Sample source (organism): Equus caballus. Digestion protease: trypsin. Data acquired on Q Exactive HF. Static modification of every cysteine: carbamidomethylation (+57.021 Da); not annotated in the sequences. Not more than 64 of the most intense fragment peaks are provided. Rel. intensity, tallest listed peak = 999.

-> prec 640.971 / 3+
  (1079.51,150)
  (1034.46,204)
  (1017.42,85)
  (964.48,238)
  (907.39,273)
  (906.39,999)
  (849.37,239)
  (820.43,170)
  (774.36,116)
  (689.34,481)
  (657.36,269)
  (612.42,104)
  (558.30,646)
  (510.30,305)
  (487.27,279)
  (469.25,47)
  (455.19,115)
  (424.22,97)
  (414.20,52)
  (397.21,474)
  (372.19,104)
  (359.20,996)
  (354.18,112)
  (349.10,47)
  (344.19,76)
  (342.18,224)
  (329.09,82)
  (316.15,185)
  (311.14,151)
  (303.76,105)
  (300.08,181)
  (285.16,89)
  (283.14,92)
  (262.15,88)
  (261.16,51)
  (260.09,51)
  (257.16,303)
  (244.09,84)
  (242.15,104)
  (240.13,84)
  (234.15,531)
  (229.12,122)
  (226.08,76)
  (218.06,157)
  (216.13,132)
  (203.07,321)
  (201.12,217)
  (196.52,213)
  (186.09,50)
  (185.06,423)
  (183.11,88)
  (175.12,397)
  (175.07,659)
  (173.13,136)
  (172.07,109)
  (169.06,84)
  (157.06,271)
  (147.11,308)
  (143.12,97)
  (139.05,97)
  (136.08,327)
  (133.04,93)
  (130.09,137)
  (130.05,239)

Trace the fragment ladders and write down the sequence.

A neutral mass of 1919.891 Da follows from the precursor at m/z 640.971 with charge 3+.

y series from the C-terminal end, starting value H2O + H+ (19.018):
y1 175.12: +156.10 = R
y2 262.15: +87.03 = S
y3 359.20: +97.05 = P
y4 487.27: +128.07 = Q
y5 558.30: +71.03 = A
y6 689.34: +131.04 = M
y7 849.37: +160.03 = C(+57.02)
y8 906.39: +57.02 = G
y9 1034.46: +128.07 = Q
Difference between MH+ and the last y ion: 886.44 = residues left unassigned

Series: b; read from: N-terminus; start: a proton (1.007):
b ion 172.07: +171.06 = maybe G + N; order not shown
b ion 285.16: +113.09 = L/I
b ion 372.19: +87.03 = S
b ion 774.36: +402.17 = residues left unassigned

From b 774.36, y 1034.46 and the neutral mass: 113.09 = L/I

So far the sequence reads [171.06 Da]LS[402.17 Da]LQGCMAQPSR, with masses in place of the unread parts. Any L could be I.

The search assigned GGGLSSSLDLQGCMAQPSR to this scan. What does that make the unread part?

Gap 171.06 -> GGG (171.064)
Gap 402.17 -> SSLD (402.175)
Peptide mass: 1919.883 Da (calculated).

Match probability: 99%
Annotation:
- 133.04: imm. C(cam)
- 172.07: b3
- 175.12: y1
- 257.16: a4
- 262.15: y2
- 285.16: b4
- 316.15: internal SLD
- 342.18: y3-NH3
- 344.19: a5
- 349.10: internal GCM
- 354.18: b5-H2O
- 359.20: y3
- 372.19: b5
- 414.20: internal DLQG
- 469.25: y4-H2O
- 487.27: y4
- 558.30: y5
- 689.34: y6
- 774.36: b9
- 849.37: y7
- 906.39: y8
- 1017.42: y9-NH3
- 1034.46: y9